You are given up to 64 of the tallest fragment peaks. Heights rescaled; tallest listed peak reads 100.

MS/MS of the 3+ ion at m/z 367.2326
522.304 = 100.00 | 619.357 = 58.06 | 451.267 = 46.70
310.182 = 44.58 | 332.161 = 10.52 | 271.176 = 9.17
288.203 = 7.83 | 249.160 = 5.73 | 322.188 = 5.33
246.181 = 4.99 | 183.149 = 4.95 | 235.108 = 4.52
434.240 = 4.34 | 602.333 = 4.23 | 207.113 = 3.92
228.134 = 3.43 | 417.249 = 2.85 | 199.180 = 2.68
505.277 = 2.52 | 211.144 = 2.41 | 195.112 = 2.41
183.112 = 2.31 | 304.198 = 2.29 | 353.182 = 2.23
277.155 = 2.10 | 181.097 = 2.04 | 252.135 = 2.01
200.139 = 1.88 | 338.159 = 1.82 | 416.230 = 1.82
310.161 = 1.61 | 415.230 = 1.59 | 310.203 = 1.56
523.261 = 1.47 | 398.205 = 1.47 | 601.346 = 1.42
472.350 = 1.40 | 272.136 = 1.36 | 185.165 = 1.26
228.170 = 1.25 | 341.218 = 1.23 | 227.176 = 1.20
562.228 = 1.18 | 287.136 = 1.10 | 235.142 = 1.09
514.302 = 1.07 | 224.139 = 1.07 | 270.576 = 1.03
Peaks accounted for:
246.181,y2 +VK
472.350,y4 +LI
415.230,b4
514.302,b5 +V
228.170,y2-H2O
398.205,b4-NH3
ID: KTGQVNLIVK
Est. probability: 90%
Modified residues: none
Elemental formula: C49H90N14O14
Monoisotopic mass: 1098.6761 Da
Precursor error: -0.1 ppm
Matched intensity: 3%
Bond coverage: 4 of 9
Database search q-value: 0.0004
Taxon: Chlorobaculum tepidum
Measured neutral mass: 1098.676 Da

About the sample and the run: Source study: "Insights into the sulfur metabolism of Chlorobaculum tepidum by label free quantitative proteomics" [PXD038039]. Organism of origin: Chlorobaculum tepidum TLS. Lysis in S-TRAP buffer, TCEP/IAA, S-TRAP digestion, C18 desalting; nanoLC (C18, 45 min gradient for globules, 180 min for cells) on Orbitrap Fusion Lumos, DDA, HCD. Sample conditions: material: extracellular sulfur globules; time: 40 hours post incubation. Cleaved with trypsin. Note that fragmentation was by HCD.